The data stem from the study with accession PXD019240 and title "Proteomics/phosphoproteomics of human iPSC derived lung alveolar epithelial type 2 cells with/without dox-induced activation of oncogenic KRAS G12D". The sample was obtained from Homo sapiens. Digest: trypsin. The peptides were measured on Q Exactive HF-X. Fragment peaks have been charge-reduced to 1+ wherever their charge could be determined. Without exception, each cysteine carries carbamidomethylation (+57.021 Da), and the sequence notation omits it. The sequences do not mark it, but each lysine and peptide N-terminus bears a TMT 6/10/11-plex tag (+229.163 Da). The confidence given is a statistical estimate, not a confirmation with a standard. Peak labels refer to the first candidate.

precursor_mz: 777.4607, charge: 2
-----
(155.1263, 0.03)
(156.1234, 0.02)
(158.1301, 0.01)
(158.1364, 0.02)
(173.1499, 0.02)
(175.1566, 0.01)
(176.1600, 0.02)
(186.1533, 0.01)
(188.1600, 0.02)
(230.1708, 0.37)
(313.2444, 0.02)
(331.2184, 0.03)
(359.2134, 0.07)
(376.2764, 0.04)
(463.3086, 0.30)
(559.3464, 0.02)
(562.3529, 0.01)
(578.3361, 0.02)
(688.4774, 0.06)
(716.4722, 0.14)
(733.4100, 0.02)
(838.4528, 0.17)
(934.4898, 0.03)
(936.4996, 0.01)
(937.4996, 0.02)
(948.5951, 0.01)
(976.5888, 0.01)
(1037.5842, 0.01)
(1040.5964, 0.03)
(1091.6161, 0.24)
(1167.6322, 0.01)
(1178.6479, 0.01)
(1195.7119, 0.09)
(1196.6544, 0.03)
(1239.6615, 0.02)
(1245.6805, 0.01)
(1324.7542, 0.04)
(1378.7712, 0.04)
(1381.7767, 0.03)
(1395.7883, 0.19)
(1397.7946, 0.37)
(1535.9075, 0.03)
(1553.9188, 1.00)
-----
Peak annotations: 230.17 (whole tag); 331.22 (a1); 359.21 (b1); 376.28 (y1); 463.31 (y2); 578.34 (y3); 688.48 (a2); 716.47 (b2); 733.41 (internal KPYD); 838.45 (y5); 948.60 (a4); 976.59 (b4); 1091.62 (b5); 1178.65 (b6); 1195.71 (y6); 1553.92 (prec)
Interpretation: EKPYDSK
How sure: 98%
Mods: only the fixed ones
Chemical formula: C62[13C]12H119N12[15N]3O20
Monoisotopic mass: 1552.9069 Da
Share of listed intensity explained: 71%
Organism: Homo sapiens
Measured neutral mass: 1552.907 Da